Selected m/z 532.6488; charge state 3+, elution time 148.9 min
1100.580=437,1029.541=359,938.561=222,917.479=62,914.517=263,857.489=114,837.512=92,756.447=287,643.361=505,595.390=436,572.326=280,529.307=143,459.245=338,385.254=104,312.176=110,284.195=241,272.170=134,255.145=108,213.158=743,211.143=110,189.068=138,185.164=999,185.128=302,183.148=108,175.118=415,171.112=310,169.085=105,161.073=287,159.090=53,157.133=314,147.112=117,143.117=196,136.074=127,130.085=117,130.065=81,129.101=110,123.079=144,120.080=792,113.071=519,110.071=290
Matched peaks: imm. H at 110.071, imm. F at 120.080, int VA-CO at 143.117, int AL-CO at 157.133, int VA at 171.112, y1 at 175.118, int AL at 185.128, a2 at 185.164, b2 at 213.158, int LVA at 284.195, y2 at 312.176, y3 at 459.245, y4 at 572.326, y5 at 643.361, y6 at 756.447, y7 at 857.489, y8 at 914.517, y9 at 1029.541, y10 at 1100.580
Matches:
  VLVALADGTLAIFHR	99%
Modified residues: none
Formula: C74H122N20O19
Theoretical neutral mass: 1594.9195 Da
Observed mass: 1594.925 Da
Probably mixed in: GMAFLHTLEPLIPR, charge 3, m/z 532.30; its peaks: b2 at 189.068, y2 at 272.170, y3 at 385.254, y5 at 595.390, y7 at 837.512, y8 at 938.561

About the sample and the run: The material is from Mus musculus. Sample conditions: treatment: proximity labeling with Lamp1 bait. Peptides were produced with trypsin as the protease. Which instrument and fragmentation? Q Exactive and HCD.